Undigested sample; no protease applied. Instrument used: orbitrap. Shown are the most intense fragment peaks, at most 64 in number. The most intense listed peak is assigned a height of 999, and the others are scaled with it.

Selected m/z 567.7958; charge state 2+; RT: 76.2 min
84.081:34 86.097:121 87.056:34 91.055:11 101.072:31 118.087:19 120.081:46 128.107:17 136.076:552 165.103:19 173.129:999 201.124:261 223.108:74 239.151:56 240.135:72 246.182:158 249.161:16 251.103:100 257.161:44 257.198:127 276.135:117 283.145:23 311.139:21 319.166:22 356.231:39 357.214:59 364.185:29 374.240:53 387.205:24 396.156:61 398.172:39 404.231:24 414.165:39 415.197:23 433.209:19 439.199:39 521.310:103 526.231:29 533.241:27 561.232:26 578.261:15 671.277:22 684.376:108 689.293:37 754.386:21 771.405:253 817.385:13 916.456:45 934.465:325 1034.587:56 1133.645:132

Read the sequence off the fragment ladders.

The precursor sits at m/z 567.7958 with charge 2+, so the neutral mass is 1133.577 Da.

y ions read from the C-terminal end; the starting point is water plus a proton (19.018):
y1 118.087: +99.069 = V
y2 246.182: +128.095 = K
y3 374.240: +128.058 = Q
y4 521.310: +147.070 = F
y5 684.376: +163.066 = Y
y6 771.405: +87.029 = S
y7 934.465: +163.060 = Y
From the final y ion to the full peptide (MH+): 200.12 = a gap that may be L/I + S, or T + V (this step gives no order)

The b series is read from the N-terminus and starts from a proton (1.007):
b2 201.124: +200.117 = a gap that may be L/I + S, or T + V (this step gives no order)
b3 364.185: +163.061 = Y

Sequence with mass gaps: [200.117]YSYFQKV.

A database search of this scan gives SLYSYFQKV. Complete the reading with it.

SL weighs 200.116, for the gap of 200.117.
Calculated mass 1133.576 Da; observed 1133.577 Da.

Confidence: firm, 99%
Fragment assignments: [(84.081, "K-NH3 immonium"), (86.097, "L/I immonium"), (101.072, "Q immonium"), (118.087, "y1"), (120.081, "F immonium"), (136.076, "Y immonium"), (173.129, "a2"), (201.124, "b2"), (223.108, "internal-YS-CO"), (246.182, "y2"), (251.103, "internal-YS"), (257.161, "internal-QK"), (276.135, "internal-FQ"), (283.145, "internal-YF-CO"), (311.139, "internal-YF"), (356.231, "y3-H2O"), (357.214, "y3-NH3"), (364.185, "b3"), (374.240, "y3"), (396.156, "internal-YSY-H2O"), (398.172, "internal-SYF"), (404.231, "internal-FQK"), (414.165, "internal-YSY"), (433.209, "b4-H2O"), (439.199, "internal-YFQ"), (521.310, "y4"), (526.231, "internal-SYFQ"), (561.232, "internal-YSYF"), (684.376, "y5"), (754.386, "y6-NH3"), (771.405, "y6"), (916.456, "y7-H2O"), (934.465, "y7")]